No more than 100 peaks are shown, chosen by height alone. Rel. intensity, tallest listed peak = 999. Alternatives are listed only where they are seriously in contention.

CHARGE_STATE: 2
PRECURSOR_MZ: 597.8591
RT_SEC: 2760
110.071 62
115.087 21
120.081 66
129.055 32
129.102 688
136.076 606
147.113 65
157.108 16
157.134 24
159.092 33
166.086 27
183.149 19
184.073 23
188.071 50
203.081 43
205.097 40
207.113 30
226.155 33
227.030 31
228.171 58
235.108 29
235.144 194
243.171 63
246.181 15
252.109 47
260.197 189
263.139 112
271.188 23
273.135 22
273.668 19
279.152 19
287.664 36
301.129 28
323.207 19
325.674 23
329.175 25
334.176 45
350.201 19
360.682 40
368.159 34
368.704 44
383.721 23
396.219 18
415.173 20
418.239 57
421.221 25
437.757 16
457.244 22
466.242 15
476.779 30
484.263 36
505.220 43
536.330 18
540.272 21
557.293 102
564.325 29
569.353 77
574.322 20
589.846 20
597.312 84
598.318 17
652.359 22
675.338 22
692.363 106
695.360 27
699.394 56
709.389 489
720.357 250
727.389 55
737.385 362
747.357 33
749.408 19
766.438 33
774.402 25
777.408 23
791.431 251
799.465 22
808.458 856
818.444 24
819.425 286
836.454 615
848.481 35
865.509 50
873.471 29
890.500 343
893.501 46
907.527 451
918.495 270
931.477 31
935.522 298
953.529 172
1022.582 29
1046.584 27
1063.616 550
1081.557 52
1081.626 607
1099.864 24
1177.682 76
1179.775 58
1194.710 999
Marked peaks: 1194.710 precursor, 808.458 a6, 836.454 b6, 136.076 imm(Y), 1063.616 b8, 709.389 a5, 907.527 a7, 737.385 b5, 935.522 b7, 819.425 b6-NH3, 918.495 b7-NH3, 720.357 b5-NH3, 260.197 y2, 557.293 b4-NH3, 120.081 imm(F), 243.171 y2-NH3, 360.682 b5-NH3²⁺, 287.664 b4²⁺, 1046.584 b8-NH3, 818.444 b6-H2O, 574.322 b4, 279.152 b4-NH3²⁺
Top candidate: RRFNYVVKL
Probability: 99%
Chemical formula: C56H91N17O12 | Species: Homo sapiens | Observed mass: 1193.704 Da
Apparently also in the isolation window: VYAIKNHYW, 2+, precursor 597.31. Ions: 205.097 y1, 263.139 b2, 334.176 b3, 368.159 y2, 505.220 y3, 747.357 y5, 931.477 y7

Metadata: Sample from Homo sapiens. The sample: material: lung tumor tissue; clinical group: non-small cell lung carcinoma; extract: MHC class I immunoprecipitation (W6/32), eluted peptides. Enzyme: none (no digestion step). Instrument of acquisition: orbitrap.